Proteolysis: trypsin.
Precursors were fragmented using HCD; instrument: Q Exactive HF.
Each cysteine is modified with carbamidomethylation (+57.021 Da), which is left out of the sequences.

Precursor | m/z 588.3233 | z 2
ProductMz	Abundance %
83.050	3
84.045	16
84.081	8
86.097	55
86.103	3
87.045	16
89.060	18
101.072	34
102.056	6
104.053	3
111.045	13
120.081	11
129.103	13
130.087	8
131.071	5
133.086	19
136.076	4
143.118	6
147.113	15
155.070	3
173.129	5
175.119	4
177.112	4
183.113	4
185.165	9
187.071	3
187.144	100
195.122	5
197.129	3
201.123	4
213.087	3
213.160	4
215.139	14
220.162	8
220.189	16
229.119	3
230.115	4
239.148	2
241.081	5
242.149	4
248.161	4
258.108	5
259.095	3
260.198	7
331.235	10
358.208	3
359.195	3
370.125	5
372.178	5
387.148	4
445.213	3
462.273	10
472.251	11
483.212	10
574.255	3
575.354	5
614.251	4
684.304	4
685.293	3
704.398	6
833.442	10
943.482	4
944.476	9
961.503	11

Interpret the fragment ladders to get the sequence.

Since the precursor at m/z 588.3233 has charge 2+, its neutral mass is 1174.632 Da.

y ladder as read from the C-terminus, with water plus a proton (19.018) as the base:
y1 147.113: +128.095 = K
y2 260.198: +113.085 = L/I
y3 331.235: +71.037 = A
y4 462.273: +131.038 = M
y5 575.354: +113.081 = L/I
y6 704.398: +129.044 = E
y7 833.442: +129.044 = E
y8 961.503: +128.061 = Q
The whole peptide (MH+) lies 214.14 above the last y ion, matching a gap consistent with L/I + T

Result: [214.14]QEELMALK, incomplete where a mass is shown. L stands for leucine or isoleucine, which have the same mass.

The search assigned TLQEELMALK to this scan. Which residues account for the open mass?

The gap of 214.14 is TL, calculated 214.132.
Its calculated mass is 1174.627 Da, and the precursor gives 1174.632.

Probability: 99%
Marked peaks:
187.144: a2
86.097: immonium L/I
101.072: immonium Q
84.045: immonium E-H2O
147.113: y1
215.139: b2
129.103: y1-H2O
961.503: y8
472.251: y8-H2O²⁺
462.273: y4
833.442: y7
331.235: y3
944.476: y8-NH3
84.081: immonium K-NH3
130.087: y1-NH3
260.198: y2
704.398: y6
102.056: immonium E
575.354: y5
241.081: internal-EE-H2O
372.178: internal-EEL
258.108: internal-QE
242.149: internal-LQ
943.482: y8-H2O
387.148: internal-QEE
230.115: internal-QE-CO
104.053: immonium M
445.213: internal-ELMA
197.129: b2-H2O
259.095: internal-EE